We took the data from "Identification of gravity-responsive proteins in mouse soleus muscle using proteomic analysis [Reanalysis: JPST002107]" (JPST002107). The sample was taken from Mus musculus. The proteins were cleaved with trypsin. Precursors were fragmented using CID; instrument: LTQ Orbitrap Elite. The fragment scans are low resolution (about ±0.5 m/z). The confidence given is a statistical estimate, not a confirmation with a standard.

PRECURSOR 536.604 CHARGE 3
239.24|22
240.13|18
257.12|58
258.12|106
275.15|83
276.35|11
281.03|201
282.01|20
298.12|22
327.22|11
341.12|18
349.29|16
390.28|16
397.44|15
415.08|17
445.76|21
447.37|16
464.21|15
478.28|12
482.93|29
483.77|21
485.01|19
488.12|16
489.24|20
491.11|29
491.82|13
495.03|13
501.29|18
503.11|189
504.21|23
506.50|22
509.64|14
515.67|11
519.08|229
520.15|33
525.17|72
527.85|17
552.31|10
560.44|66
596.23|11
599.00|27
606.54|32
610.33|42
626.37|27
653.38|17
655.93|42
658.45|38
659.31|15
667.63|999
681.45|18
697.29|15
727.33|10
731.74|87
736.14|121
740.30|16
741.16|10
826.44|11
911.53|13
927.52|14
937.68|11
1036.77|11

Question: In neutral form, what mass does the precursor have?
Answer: M = (m/z − 1.00728) × 3 = 1606.790 Da.

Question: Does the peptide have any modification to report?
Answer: Yes. Reportable: carbamidomethylation on C2.

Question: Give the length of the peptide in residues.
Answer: Residue count: 14.

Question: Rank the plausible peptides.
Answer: HC(cam)VKGVTEAHVDQK, confident

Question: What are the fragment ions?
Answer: 257.12: y2-H2O, 258.12: y2-NH3, 275.15: y2, 281.03: b2-NH3, 298.12: b2, 482.93: b9-H2O^2, 491.11: y13^3, 525.17: b4, 560.44: b10^2, 606.54: y11^2, 626.37: y5, 655.93: y12^2, 658.45: b12-H2O^2, 667.63: b12^2, 731.74: b13^2, 736.14: y13^2

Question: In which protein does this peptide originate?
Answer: Glutamine amidotransferase-like class 1 domain-containing protein 3, mitochondrial (Gatd3, Q9D172), residues 218 to 231.

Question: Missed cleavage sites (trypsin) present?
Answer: Uncut after K4; total 1.

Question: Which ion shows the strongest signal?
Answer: m/z 667.63 is labelled b12^2, which refers to the first 12 residues (HCVKGVTEAHVD), charge 2+.

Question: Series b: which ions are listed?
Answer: b2, b4, b10, b12 and b13.